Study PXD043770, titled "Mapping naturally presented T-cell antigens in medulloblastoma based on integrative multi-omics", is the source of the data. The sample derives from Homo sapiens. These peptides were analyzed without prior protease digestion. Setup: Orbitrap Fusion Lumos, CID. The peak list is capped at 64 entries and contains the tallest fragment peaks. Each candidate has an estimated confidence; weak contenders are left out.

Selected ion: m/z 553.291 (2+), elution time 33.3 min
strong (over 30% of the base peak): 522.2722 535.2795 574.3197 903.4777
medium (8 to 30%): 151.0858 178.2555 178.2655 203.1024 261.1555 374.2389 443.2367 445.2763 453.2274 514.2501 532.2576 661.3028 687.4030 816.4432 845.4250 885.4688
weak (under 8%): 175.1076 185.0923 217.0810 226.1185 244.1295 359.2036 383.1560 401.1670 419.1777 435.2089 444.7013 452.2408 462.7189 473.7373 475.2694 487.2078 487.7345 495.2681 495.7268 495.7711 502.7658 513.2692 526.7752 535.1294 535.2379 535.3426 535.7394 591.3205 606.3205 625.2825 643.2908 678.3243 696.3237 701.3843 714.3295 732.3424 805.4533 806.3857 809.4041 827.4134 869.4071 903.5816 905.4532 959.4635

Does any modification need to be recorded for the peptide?
None.

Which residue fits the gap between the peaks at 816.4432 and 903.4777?
Measured gap 87.0345 versus residue mass 87.0320: a match to serine (S).

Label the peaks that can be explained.
261.1555 (y2), 374.2389 (y3), 445.2763 (y4), 574.3197 (y5), 687.4030 (y6), 816.4432 (y7), 903.4777 (y8), 452.2408 (y8++), 502.7658 (y9++), 203.1024 (b2), 419.1777 (b4), 532.2576 (b5), 661.3028 (b6), 732.3424 (b7), 845.4250 (b8), 959.4635 (b9), 244.1295 (y2-NH3), 885.4688 (y8-H2O), 443.2367 (y8-H2O++), 185.0923 (b2-H2O), 401.1670 (b4-H2O), 514.2501 (b5-H2O), 643.2908 (b6-H2O), 714.3295 (b7-H2O), 827.4134 (b8-H2O), 175.1076 (a2), 217.0810 (SE internal)

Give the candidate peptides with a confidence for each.
TTSELEAINK, probability 0.99